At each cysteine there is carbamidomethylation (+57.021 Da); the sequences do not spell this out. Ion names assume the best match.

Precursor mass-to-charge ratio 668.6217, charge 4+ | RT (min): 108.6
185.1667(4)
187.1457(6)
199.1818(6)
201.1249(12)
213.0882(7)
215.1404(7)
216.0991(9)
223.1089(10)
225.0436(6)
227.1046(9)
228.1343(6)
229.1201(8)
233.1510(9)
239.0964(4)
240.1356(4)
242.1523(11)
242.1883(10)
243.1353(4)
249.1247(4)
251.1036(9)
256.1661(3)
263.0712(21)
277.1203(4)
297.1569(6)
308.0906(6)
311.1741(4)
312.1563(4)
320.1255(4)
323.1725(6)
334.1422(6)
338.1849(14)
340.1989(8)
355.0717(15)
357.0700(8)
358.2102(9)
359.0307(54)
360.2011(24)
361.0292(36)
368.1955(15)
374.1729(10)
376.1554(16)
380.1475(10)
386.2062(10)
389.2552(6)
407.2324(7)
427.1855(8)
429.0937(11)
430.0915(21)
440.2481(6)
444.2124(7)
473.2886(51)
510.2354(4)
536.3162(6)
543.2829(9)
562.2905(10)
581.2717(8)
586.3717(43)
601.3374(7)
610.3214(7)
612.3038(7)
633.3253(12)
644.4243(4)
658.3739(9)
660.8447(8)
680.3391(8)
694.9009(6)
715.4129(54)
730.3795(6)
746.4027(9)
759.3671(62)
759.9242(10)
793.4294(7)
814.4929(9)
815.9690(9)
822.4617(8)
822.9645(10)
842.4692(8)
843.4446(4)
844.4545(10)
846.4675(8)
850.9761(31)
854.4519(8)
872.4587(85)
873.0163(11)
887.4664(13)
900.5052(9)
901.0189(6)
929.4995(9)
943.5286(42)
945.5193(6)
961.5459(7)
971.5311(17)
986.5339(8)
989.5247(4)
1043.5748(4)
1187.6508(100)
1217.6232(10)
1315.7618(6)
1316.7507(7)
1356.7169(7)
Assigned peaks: 360.2011 y3 +NAR, 473.2886 y4 +I, 586.3717 y5 +I, 715.4129 y6 +E, 358.2102 y6 2+, 814.4929 y7 +V, 961.5459 y8 +F, 1187.6508 y10 +PE, 1315.7618 y11 +K, 658.3739 y11 2+, 822.4617 y15 2+, 850.9761 y16 2+ +G, 900.5052 y17 2+ +V, 440.2481 b4, 612.3038 b6 +DG, 759.3671 b7 +F, 872.4587 b8 +L, 971.5311 b9 +V, 543.2829 b11 2+ +GG, 1356.7169 b14 +ASL, 929.4995 b18 2+, 943.5286 y8-H2O, 842.4692 y16-NH3 2+, 323.1725 b3-H2O, 854.4519 b8-H2O, 201.1249 internal SL, 213.0882 internal PD, 215.1404 internal EI-CO, 216.0991 internal GAS, 227.1046 internal PE, 228.1343 internal IN, 229.1201 internal VE, 242.1883 internal LK, 243.1353 internal EI, 249.1247 internal EF-CO, 277.1203 internal EF, 312.1563 internal PDV, 320.1255 internal DGF, 374.1729 internal PEF, 427.1855 internal PDVD, 822.9645 y15 2+ isotope
Candidate peptides:
1) KPDVDGFLVGGASLKPEFVEIINAR, probability 0.99
Explained intensity: 57%
Bond coverage: 15 of 24
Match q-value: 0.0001
Neutral mass: 2670.458 Da

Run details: Species listed for the study: Ixodes scapularis and Oryctolagus cuniculus. The study identifies proteins forming the inner core layer of Ixodes scapularis attachment cement, aiming to find targets whose disruption would prevent tick feeding. Cement was isolated by laser-capture microdissection from cryosections of rabbit skin biopsies at sites where adult female ticks had been attached for 6 h or 24 h, and proteins were identified by LC-MS/MS, with unfed tick mouthparts used for comparison. Conditions of this sample: extract: urea protein extract, trypsin digest. Protease used: trypsin. Which instrument? Q Exactive HF.